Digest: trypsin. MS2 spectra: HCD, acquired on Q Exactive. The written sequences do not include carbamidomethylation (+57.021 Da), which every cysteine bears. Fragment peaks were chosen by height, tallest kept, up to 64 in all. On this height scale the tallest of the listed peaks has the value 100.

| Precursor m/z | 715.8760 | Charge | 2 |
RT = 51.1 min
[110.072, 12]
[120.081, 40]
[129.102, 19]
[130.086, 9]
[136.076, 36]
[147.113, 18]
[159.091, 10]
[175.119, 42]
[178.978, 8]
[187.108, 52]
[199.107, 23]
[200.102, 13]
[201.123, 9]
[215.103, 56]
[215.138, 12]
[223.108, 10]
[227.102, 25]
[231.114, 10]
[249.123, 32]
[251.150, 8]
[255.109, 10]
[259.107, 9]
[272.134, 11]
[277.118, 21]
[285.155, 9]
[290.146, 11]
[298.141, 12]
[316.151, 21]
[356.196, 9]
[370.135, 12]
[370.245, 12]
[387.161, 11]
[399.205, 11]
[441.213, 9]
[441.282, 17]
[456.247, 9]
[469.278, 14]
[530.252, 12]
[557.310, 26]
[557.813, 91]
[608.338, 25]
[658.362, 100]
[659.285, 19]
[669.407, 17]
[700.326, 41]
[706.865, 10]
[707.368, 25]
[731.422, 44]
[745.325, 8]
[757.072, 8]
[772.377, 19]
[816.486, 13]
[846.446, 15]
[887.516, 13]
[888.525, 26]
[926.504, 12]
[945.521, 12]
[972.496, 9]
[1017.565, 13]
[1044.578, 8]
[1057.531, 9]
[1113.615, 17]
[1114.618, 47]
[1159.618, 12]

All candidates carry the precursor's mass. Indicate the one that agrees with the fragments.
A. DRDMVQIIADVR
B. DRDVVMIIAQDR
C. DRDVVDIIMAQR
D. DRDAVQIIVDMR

C, which is DRDVVDIIMAQR.

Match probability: 99%
Fragment matches:
658.362,y11^2+
731.422,y6
175.119,y1
700.326,b6
707.368,precursor-NH3^2+
846.446,y7
370.135,b3-NH3
945.521,y8
1159.618,y10
926.504,b8
387.161,b3
272.134,b2
255.109,b2-NH3
706.865,precursor-H2O^2+
1057.531,b9
1044.578,y9